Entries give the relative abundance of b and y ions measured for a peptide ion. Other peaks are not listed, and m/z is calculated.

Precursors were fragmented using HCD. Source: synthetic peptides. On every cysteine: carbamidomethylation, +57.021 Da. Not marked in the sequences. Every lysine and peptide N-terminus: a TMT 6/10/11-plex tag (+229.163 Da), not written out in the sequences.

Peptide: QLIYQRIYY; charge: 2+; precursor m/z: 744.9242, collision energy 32
182.081 8 y1
345.145 24 y2
358.229 76 b1
471.313 57 b2
516.314 96 b6^2+
572.856 37 b7^2+
584.397 100 b3
614.330 11 y4
654.387 67 b8^2+
742.388 17 y5
747.460 53 b4
875.519 23 b5
905.452 44 y6
1018.536 48 y7
1031.620 3 b6
1131.620 72 y8
1144.704 2 b7

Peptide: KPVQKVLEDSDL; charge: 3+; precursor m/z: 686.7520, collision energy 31
132.102 10 y1
247.129 17 y2
294.218 100 b1^2+
392.278 24 b3^2+
449.188 3 y4
456.308 17 b4^2+
578.230 3 y5
587.428 31 b1
634.937 24 b5^2+
684.481 24 b2
736.414 7 y11^2+
741.013 17 b7^2+
805.534 14 b8^2+
863.048 14 b9^2+
906.564 10 b10^2+
964.077 14 b11^2+
1471.821 10 y11

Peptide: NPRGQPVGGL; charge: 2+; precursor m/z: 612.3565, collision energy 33
132.102 18 y1
189.123 13 y2
246.145 16 y3
344.213 66 b1
345.213 10 y4
391.727 38 b5^2+
392.227 11 y8^2+
440.254 23 b6^2+
440.754 9 y9^2+
442.266 52 y5
489.788 100 b7^2+
518.298 48 b8^2+
546.809 41 b9^2+
570.325 2 y6
597.367 11 b3
627.346 2 y7
654.388 6 b4
782.447 13 b5
783.447 4 y8
880.500 29 y9
978.568 6 b7
1035.590 2 b8

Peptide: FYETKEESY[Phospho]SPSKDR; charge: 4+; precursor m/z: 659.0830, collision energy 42
175.119 100 y1
290.146 10 y2
324.206 6 y3^2+
367.722 4 y4^2+
377.239 29 b1
416.248 25 y5^2+
459.764 10 y6^2+
540.302 18 b2
564.329 20 b5^2+
581.279 3 y7^2+
621.980 3 y11^3+
624.795 17 y8^2+
628.850 22 b6^2+
655.663 7 y12^3+
669.345 24 b3
693.371 30 b7^2+
736.887 21 b8^2+
753.031 9 y14^3+
753.837 4 y10^2+
770.392 7 b4
782.062 3 b13^3+
820.404 21 b14^3+
831.489 10 y5
858.402 5 b9^2+
901.918 3 b10^2+
918.521 5 y6
1161.550 8 y7
1248.582 4 y8

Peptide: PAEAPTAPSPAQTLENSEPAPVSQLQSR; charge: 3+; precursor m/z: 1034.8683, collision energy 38
175.119 15 y1
262.151 13 y2
390.210 14 y3
398.260 13 b2
457.756 9 y8^2+
493.275 2 y9^2+
503.294 13 y4
527.303 49 b3
598.340 76 b4
631.352 7 y5
695.393 8 b5
718.384 30 y6
796.440 35 b6
817.453 6 y7
867.477 90 b7
914.505 49 y8
964.530 3 b8
985.543 6 y9
1026.521 4 y19^2+
1051.562 39 b9
1082.595 100 y10
1211.638 9 y11
1219.652 8 b11
1298.670 8 y12
1347.711 5 b12
1412.713 7 y13
1541.755 5 y14

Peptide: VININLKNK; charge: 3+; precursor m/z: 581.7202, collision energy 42
329.239 100 b1
376.276 48 y1
424.292 12 y3^2+
442.323 41 b2
480.834 15 y4^2+
490.319 49 y2
537.855 19 y5^2+
556.366 61 b3
594.397 15 y6^2+
627.421 11 b7^2+
651.419 24 y7^2+
669.450 23 b4
684.442 5 b8^2+
707.961 31 y8^2+
783.493 27 b5
847.577 14 y3
896.577 14 b6
960.661 6 y4
1074.703 12 y5
1187.788 3 y6
1301.831 4 y7

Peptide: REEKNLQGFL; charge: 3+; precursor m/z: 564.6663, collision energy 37
132.102 32 y1
193.639 6 b1^2+
258.161 6 b2^2+
279.170 28 y2
322.682 9 b3^2+
386.271 6 b1
501.311 9 b4^2+
515.314 9 b2
558.332 39 b5^2+
614.874 38 b6^2+
644.357 6 b3
678.904 68 b7^2+
707.414 100 b8^2+
780.949 11 b9^2+